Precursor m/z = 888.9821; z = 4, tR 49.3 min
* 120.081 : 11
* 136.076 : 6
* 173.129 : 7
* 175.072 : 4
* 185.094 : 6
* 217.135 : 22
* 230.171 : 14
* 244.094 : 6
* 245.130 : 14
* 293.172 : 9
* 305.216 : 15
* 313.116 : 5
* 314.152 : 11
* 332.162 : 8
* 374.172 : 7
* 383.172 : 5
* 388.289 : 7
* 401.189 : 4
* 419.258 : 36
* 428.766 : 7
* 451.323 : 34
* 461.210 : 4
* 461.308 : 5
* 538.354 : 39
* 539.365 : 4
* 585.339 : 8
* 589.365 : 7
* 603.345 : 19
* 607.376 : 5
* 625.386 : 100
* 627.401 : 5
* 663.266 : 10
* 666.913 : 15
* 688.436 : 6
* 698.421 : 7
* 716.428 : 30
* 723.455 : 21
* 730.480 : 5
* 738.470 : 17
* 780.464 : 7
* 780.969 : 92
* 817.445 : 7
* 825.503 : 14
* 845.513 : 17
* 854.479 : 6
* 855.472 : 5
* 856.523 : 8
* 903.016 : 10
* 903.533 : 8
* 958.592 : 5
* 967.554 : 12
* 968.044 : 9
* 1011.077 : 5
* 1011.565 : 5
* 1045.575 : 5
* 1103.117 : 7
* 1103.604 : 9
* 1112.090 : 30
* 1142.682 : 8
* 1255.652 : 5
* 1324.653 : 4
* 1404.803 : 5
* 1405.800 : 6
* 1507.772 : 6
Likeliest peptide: (+304.21)-NPSLPSK(+304.21)LDPFESSDPFSSSSISSK(+304.21) [99%]
Formula: C139[13C]21H253N31[15N]6O52; Theoretical neutral mass: 3551.8817 Da; Mass error: +4.9 ppm; Bond coverage: 13 of 24; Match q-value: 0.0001; From protein: Epidermal growth factor receptor substrate 15-like 1 (Eps15l1, Q60902); Protein's organism: Mus musculus; Precursor neutral mass: 3551.899 Da; Order not fixed by the main ion series: P2-S3, P5-K7, P10-E12, S13-D15, P16-S20
Assignments: 120.081 imm(F), 175.072 int SS, 185.094 int PS, 217.135 int PF-CO, 245.130 int PF, 305.216 cleaved tag, 314.152 int PFS-H2O, 332.162 int PFS, 374.172 int PFE, 419.258 b1, 451.323 y1, 538.354 y2, 585.339 b3-H2O, 603.345 b3, 607.376 y3-H2O, 625.386 y3, 663.266 int PFESSD, 666.913 b7++, 688.436 a4, 698.421 b4-H2O, 716.428 b4, 723.455 b8++, 730.480 int LPSK(+304.21), 738.470 y4, 780.969 b9++, 825.503 y5, 845.513 int PSK(+304.21)LD, 967.554 b12++, 1045.575 b14-H2O++, 1112.090 b15++

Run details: The sample derives from Mus musculus. Sample details: material: medial prefrontal cortex. The peptides come from proteins digested with trypsin. Note that the instrument was Orbitrap Fusion Lumos.